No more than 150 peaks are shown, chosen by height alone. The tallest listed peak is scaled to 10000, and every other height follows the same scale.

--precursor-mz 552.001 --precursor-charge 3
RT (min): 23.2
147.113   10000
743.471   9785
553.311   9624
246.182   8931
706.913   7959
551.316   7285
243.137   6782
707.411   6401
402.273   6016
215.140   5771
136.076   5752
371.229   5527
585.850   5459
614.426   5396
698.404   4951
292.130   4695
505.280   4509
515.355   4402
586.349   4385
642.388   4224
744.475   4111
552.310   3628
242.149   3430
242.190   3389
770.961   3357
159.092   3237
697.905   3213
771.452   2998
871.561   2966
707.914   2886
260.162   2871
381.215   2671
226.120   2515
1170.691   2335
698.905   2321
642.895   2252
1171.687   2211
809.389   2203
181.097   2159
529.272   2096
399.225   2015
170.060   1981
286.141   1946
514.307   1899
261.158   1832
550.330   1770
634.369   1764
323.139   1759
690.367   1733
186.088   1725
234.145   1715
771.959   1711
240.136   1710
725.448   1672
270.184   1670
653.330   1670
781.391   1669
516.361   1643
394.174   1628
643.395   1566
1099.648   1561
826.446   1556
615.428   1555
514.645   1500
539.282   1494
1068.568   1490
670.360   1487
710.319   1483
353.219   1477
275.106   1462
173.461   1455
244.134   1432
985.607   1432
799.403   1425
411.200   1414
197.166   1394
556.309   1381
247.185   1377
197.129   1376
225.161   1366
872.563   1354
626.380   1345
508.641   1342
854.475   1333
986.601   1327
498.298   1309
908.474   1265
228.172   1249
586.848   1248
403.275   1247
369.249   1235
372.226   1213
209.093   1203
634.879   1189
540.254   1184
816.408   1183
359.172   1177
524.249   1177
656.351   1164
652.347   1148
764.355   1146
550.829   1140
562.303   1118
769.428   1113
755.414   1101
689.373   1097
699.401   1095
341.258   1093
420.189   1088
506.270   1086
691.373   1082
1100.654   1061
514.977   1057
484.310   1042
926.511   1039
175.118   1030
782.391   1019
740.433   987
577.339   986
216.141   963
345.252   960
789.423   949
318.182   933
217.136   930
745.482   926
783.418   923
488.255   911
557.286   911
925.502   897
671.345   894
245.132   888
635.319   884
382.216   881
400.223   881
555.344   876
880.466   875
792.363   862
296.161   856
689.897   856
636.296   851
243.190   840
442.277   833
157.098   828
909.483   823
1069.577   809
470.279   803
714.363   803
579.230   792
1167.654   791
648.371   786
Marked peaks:
y1: 147.113
y2: 246.182
y3: 345.252
y4: 402.273
y5: 515.355
y6: 614.426
y7: 743.471
y8: 871.561
y9: 985.607
y10: 1099.648
y10++: 550.330
y11: 1170.691
y11++: 585.850
y12++: 642.388
y13++: 706.913
y14++: 770.961
y14+++: 514.307
b2: 242.190
b3: 371.229
b4: 484.310
b5: 555.344
y2-H2O: 228.172
y7-H2O: 725.448
y11-NH3++: 577.339
y13-H2O++: 697.905
y13-NH3++: 698.404
b2-NH3: 225.161
b3-H2O: 353.219
b4-NH3++: 234.145
int GV: 157.098
int AN: 186.088
int EI-CO: 215.140
int EI: 243.137
int VLG: 270.184
int VLGV: 369.249
int EVLG: 399.225
int EI-CO M+1: 216.141
b2 M+1: 243.190
y2 M+1: 247.185
y4 M+1: 403.275
y14+++ M+1: 514.645
y14+++ M+2: 514.977
y5 M+1: 516.361
y10++ M+1: 550.829
y11++ M+1: 586.349
y11++ M+2: 586.848
y6 M+1: 615.428
y12++ M+1: 642.895
y12++ M+2: 643.395
y13-NH3++ M+1: 698.905
y13-NH3++ M+2: 699.401
y13++ M+1: 707.411
y13++ M+2: 707.914
y7 M+1: 744.475
y7 M+2: 745.482
y8 M+1: 872.563
y10 M+1: 1100.654
y11 M+1: 1171.687
Suggested sequence: LKEIANNKEVLGVVK
Probability: 0.99
Calculated monoisotopic mass: 1652.9825 Da; Matched intensity: 53%; Bonds covered: 14 of 14; Protein match: Alanine racemase (alr, D5RC99); Organism: Fusobacterium nucleatum

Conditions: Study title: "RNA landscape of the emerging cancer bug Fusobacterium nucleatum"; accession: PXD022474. Sampled organism(s): Fusobacterium nucleatum subsp. nucleatum ATCC 23726. Experimental condition: strain: ATCC 23726. Proteins were digested with trypsin. Data were collected with HCD fragmentation on Orbitrap Fusion.